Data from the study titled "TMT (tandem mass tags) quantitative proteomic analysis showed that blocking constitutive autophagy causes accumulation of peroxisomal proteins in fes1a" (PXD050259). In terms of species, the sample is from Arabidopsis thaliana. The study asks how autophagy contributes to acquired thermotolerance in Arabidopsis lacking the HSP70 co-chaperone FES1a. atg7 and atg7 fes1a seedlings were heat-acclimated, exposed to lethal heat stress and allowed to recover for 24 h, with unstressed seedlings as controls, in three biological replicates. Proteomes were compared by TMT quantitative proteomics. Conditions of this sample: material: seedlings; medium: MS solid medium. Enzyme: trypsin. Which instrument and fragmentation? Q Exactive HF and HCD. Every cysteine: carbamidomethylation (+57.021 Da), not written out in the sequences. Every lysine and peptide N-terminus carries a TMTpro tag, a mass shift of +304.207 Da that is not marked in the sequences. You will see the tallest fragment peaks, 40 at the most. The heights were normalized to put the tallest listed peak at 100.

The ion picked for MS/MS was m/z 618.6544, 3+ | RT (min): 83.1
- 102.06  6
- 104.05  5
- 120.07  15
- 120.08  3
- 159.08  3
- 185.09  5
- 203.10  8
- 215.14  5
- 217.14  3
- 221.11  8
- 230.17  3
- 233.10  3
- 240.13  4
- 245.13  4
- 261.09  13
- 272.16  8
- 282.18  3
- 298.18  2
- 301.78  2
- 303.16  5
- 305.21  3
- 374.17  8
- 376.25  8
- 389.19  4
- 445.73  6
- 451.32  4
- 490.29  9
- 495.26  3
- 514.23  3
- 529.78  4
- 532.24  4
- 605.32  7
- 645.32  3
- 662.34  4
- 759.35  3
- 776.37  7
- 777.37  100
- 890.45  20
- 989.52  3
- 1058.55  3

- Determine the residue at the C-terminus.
  Threonine, T.

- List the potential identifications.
  ANDGDIVSAIMELTT
How sure: high, 99%

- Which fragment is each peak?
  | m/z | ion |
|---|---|
| 102.06 | y1-H2O |
| 104.05 | imm. M |
| 120.07 | y1 |
| 159.08 | internal SA |
| 203.10 | y2-H2O |
| 215.14 | internal LT |
| 217.14 | internal IM-CO |
| 221.11 | y2 |
| 233.10 | internal ME-CO |
| 245.13 | internal IM |
| 261.09 | internal ME |
| 272.16 | internal SAI |
| 305.21 | intact tag |
| 374.17 | internal IME |
| 376.25 | b1 |
| 490.29 | b2 |
| 605.32 | b3 |
| 645.32 | b4-NH3 |
| 662.34 | b4 |
| 759.35 | b5-H2O |
| 777.37 | b5 |
| 890.45 | b6 |
| 989.52 | b7 |
| 1058.55 | b8-H2O |

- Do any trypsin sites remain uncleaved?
  Zero missed sites.

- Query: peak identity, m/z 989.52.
  m/z 989.52 is assigned as b7, that is, the first 7 residues (ANDGDIV), charge 1+.